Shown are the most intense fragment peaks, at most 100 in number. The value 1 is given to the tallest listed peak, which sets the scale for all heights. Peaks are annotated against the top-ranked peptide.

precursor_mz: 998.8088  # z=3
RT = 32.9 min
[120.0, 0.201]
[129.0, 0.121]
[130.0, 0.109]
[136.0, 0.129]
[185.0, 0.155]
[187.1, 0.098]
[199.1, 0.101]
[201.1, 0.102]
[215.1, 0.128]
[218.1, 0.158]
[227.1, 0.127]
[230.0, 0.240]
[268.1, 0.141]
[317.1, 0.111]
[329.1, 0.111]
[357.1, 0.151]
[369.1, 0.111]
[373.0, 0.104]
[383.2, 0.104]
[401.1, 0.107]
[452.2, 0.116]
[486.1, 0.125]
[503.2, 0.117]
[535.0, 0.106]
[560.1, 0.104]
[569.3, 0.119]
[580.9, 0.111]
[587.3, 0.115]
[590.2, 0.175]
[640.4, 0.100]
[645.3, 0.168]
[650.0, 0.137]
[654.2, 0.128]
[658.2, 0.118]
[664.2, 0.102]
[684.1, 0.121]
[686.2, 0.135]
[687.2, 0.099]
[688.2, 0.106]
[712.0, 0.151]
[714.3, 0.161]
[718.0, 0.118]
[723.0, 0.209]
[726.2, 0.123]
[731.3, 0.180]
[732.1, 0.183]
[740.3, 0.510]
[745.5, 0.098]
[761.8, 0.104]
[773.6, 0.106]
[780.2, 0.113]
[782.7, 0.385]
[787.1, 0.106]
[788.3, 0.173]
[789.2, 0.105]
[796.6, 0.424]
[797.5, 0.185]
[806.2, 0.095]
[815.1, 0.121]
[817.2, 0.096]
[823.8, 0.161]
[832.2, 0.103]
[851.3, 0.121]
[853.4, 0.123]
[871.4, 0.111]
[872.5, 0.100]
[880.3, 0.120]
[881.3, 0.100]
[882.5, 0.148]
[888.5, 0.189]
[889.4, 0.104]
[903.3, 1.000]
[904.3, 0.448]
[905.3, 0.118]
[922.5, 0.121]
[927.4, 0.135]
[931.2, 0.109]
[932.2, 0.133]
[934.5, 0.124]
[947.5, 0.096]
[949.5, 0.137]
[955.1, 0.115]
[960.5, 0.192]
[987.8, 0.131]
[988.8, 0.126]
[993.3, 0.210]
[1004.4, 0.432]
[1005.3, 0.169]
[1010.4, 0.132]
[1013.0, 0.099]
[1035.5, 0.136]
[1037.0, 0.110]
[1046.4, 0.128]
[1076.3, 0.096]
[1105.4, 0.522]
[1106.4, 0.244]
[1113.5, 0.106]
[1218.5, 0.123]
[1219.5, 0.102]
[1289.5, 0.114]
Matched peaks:
* 218.1 = y2 +AK
* 317.1 = y3 +V
* 503.2 = y4 +W
* 590.2 = y5 +S
* 806.2 = y7 +TD
* 903.3 = y8 +P
* 452.2 = y8++
* 1004.4 = y9 +T
* 1105.4 = y10 +T
* 1218.5 = y11 +L
* 1289.5 = y12 +A
* 787.1 = y15++ +GII
* 230.0 = b2 +DN
* 329.1 = b3 +V
* 932.2 = b8
* 654.2 = b11++ +NNF
* 740.3 = b13++ +DG
* 853.4 = b15++ +II
* 486.1 = y4-NH3
* 688.2 = y6-NH3
* 726.2 = b6-H2O
* 817.2 = a7
* 796.6 = b14++ or y22+++
* 1046.4 = b9 or b19++
* 120.0 = immonium F
* 136.0 = immonium Y
* 904.3 = y8 isotope
* 1005.3 = y9 isotope
* 1106.4 = y10 isotope
* 1219.5 = y11 isotope
Suggested sequence: DNVYDHTSNNFDGIIALTTPTDSWVAK
Estimated probability: 0.99
PTMs: none
Formula: C132H196N34O46
Theoretical neutral mass: 2993.4043 Da
Error: +0.1 ppm
Species: Drosophila melanogaster

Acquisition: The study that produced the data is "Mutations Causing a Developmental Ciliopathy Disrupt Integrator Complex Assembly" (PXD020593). The study's record names Drosophila melanogaster and Homo sapiens. Conditions of this sample: strain: S2. Proteins were proteolysed with trypsin. The instrument used was Orbitrap Fusion. Fragment tolerance: 0.5 m/z.